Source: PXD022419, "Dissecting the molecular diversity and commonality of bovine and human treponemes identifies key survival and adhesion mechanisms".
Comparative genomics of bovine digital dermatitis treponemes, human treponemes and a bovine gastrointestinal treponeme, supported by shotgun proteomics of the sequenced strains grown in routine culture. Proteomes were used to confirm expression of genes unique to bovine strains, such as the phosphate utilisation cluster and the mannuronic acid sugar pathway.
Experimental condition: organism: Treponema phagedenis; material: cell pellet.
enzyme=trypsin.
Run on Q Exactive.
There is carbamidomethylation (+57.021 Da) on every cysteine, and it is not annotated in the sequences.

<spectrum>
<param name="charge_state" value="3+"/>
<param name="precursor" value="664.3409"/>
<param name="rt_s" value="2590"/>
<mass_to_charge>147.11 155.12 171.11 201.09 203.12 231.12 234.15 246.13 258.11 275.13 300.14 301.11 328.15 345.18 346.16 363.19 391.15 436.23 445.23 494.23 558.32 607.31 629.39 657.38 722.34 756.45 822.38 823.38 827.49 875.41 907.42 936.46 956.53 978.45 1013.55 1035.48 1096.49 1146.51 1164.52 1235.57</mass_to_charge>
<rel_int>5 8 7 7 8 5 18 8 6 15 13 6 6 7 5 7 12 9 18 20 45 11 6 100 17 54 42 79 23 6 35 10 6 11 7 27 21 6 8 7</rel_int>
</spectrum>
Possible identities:
#1 HHAVIVVAEGAGQDIMESK (0.99)
Modified residues: none; Molecular formula: C85H139N25O28S; Theoretical neutral mass: 1989.9942 Da; Share of listed intensity explained: 69%; Order taken from the database: G12-Q13
Interpreted peaks:
ion	m/z
y1	147.11
y2	234.15
y3	363.19
y4	494.23
y5	607.31
y6	722.34
y8	907.42
y9	978.45
y10	1035.48
y11	1164.52
y12	1235.57
b2	275.13
b3	346.16
b4	445.23
b5	558.32
b6	657.38
b7	756.45
b8	827.49
b9	956.53
b10	1013.55
y3-H2O	345.18
y11-H2O	1146.51
b3-H2O	328.15
a6	629.39
int AV	171.11
int AE	201.09
int AEG	258.11
int GQD	301.11